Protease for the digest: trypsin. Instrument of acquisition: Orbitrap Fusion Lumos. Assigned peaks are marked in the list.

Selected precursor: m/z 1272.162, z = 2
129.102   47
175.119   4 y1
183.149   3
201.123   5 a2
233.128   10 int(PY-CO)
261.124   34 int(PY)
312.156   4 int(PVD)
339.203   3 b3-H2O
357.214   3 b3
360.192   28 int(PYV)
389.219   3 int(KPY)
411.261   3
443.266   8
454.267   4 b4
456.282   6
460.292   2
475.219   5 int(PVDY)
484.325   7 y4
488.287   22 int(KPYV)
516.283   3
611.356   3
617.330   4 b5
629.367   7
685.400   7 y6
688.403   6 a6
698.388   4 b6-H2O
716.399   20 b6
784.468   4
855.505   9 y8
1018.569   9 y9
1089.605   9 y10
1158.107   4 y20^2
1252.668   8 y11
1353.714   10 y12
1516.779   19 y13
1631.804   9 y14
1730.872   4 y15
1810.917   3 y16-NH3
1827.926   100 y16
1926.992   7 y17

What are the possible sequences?
DIKPYVPVDYTYAYVASNPIVR, confident, 98%